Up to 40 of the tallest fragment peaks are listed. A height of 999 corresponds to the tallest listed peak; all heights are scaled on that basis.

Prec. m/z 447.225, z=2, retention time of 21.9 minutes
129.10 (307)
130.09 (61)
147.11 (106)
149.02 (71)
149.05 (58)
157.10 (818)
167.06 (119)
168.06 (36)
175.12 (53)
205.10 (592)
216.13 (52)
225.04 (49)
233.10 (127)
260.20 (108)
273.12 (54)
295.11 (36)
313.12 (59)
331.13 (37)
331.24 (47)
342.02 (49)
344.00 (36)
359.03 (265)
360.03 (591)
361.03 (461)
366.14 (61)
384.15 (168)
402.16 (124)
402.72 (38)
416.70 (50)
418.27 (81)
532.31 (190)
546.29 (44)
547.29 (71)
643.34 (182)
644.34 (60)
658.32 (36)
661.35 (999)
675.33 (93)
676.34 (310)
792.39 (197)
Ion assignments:
y1-H2O	129.10
y1-NH3	130.09
y1	147.11
a2	205.10
b2	233.10
y2	260.20
int NSA	273.12
int ENS-H2O	313.12
int ENS	331.13
y3	331.24
int ENSA	402.16
y4	418.27
y5	532.31
y6-H2O	643.34
y6	661.35
y7	792.39
Shortlist:
1. TMENSAIK (0.99)
Mods: none; Theoretical neutral mass: 892.4324 Da; Explained intensity: 47%; From protein: Serine/threonine-protein phosphatase with EF-hands 1 (PPEF1, O14829); Protein positions: 468-475; Precursor neutral mass: 892.435 Da; Residues whose order the peaks leave open: none

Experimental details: The sample was prepared from Homo sapiens. Fragment ions were generated by HCD.